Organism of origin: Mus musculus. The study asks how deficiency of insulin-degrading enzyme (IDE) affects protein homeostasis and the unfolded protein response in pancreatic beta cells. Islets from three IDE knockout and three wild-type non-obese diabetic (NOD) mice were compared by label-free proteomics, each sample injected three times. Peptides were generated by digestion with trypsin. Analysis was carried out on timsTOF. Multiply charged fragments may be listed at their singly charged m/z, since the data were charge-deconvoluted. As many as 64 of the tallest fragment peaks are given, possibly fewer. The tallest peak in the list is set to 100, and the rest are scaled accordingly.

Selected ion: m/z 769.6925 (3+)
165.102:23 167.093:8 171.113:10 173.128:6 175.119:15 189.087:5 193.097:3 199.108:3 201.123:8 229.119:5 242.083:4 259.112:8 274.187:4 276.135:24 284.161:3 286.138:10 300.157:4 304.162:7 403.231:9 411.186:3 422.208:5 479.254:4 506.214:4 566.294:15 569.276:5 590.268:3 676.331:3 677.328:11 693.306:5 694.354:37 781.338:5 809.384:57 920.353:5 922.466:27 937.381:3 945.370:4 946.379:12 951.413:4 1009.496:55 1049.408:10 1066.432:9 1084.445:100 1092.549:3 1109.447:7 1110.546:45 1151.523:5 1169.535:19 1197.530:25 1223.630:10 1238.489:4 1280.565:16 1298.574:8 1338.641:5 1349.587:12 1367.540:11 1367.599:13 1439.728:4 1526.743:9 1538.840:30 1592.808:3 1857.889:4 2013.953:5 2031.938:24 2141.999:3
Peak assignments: 175.12 (y1 +R); 304.16 (y2 +E); 403.23 (y3 +V); 566.29 (y4 +Y); 694.35 (y5 +Q); 809.38 (y6 +D); 922.47 (y7 +L); 1009.50 (y8 +S); 1110.55 (y9 +T); 1223.63 (y10 +I); 1526.74 (y13 +STD); 1857.89 (y15 +H(+57.02)H); 2031.94 (y17 +SS); 276.14 (b2 +FQ); 781.34 (b6); 1084.45 (b9 +STD); 1197.53 (b10 +I); 1298.57 (b11 +T); 693.31 (b12^2 +S); 677.33 (y5-NH3); 2142.00 (y18-H2O); 259.11 (b2-NH3); 951.41 (b8-H2O); 1066.43 (b9-H2O); 590.27 (b10-H2O^2); 1280.57 (b11-H2O); 1367.60 (b12-H2O); 1169.54 (a10); 173.13 (int SL-CO); 189.09 (int ST); 201.12 (int SL); 229.12 (int DI); 506.21 (int SSH(+57.02)H)
ID: FQSSH(+57.02)HSTDITSLDQYVER
Confidence in the match: 0.40
Alternative assignments: FQSSHH(+57.02)STDITSLDQYVER, probability 0.35
Measured neutral mass: 2306.056 Da